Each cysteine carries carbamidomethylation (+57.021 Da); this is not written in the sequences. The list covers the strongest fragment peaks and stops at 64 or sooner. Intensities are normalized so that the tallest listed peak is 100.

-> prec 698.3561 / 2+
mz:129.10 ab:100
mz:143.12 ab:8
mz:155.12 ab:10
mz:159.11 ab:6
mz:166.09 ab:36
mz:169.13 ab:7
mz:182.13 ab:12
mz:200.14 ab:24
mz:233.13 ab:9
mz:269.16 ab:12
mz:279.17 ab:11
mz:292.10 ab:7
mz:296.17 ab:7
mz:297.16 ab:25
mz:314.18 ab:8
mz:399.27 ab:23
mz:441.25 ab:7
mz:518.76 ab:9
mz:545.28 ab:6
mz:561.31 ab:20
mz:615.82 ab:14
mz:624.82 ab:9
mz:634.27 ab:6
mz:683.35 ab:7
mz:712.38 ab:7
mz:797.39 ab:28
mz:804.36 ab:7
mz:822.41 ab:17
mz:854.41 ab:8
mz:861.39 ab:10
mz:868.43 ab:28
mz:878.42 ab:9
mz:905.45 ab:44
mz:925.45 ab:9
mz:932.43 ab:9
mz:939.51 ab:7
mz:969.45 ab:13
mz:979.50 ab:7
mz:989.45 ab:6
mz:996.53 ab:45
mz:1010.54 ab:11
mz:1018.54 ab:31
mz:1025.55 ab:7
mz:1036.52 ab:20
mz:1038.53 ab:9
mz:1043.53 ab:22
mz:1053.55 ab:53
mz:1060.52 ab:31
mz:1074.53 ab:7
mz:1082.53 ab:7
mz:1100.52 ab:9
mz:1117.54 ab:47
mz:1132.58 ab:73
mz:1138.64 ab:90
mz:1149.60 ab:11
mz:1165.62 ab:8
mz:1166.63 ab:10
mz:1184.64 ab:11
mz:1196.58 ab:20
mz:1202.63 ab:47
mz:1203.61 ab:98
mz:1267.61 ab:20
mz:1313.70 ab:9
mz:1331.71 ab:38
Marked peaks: y1+ +F = 166.09, y2+ +L = 279.17, y7+ = 822.41, y8+ +M(+15.99) = 969.45, y9+ +I = 1082.53, y10+ +N = 1196.58, y11+ +A = 1267.61, b2+ +KA = 200.14, b3+ +N = 314.18, b9+ = 1060.52, b10+ +G = 1117.54, b11++ +L = 615.82, y8-CH4SO+ = 905.45, y9-CH4SO+ = 1018.54, y10-CH4SO+ = 1132.58, y11-CH4SO+ = 1203.61, b2-H2O+ = 182.13, b3-H2O+ = 296.17, b3-NH3+ = 297.16, b9-CH4SO+ = 996.53, b10-CH4SO+ = 1053.55, b10-NH3+ = 1100.52, b11-CH4SO+ = 1166.63
Peptide matches:
- KANIM(+15.99)RQSDGLF | almost certain
Mass error: +0.0 ppm | Explained intensity: 49% | Backbone bonds with an ion: 8 of 11 | From protein: Probable isocitrate dehydrogenase [NAD] subunit alpha, mitochondrial (idha-1, Q93714) | Species: Caenorhabditis elegans | Precursor neutral mass: 1394.698 Da | Specificity: one end was not made by the enzyme | Residues the ladder does not order: R6-D9

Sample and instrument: Sample source (organism): Caenorhabditis elegans. Sample details: strain: syp-4::ha(ie29); gfp::cosa-1(meIs8); genotype: HA-tagged SYP-4, GFP-tagged COSA-1; material: meiotic nuclei from germline; time: young adult (48 hours after L1); medium: peptone-enriched nematode growth medium with E. coli OP50; treatment: bait: anti-HA antibody (SYP-4::HA); extract: anti-HA immunoprecipitation, in-gel digestion. Cleavage enzyme: chymotrypsin.